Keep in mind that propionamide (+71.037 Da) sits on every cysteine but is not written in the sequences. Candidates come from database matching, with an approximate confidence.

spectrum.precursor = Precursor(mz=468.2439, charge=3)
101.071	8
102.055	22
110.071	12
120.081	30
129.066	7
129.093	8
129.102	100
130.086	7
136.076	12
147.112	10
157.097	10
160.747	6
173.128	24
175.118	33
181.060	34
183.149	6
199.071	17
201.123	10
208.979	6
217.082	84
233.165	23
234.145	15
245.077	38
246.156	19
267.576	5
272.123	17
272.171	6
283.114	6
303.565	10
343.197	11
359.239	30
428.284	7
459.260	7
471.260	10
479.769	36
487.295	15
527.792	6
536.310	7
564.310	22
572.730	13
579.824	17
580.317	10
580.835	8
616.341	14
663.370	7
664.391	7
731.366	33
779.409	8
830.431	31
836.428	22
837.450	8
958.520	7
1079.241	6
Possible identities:
* DESLKVDEQLAR | firm
Chemical formula: C58H99N17O23 | Calculated monoisotopic mass: 1401.7100 Da | Mass error: -0.1 ppm | Share of listed intensity explained: 50% | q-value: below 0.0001 | Observed mass: 1401.710 Da
Peak annotations:
y1: 175.118
y2: 246.156
y3: 359.239
y4: 487.295
y5: 616.341
y6: 731.366
y7: 830.431
y8: 958.520
y8++: 479.769
y9++: 536.310
y10++: 579.824
b2: 245.077
y8-NH3++: 471.260
y9-NH3++: 527.792
a2: 217.082
int. SL-CO: 173.128
int. SL: 201.123
int. KVD: 343.197
int. SLKV: 428.284
imm Q: 101.071
imm E: 102.055

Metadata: Species: Bos taurus. Recorded for this sample: strain: German Holstein; material: kidney cortex and medulla; medium: total mixed ration, 15% crude protein. Digestion protease: trypsin. Note that the instrument was Q Exactive HF.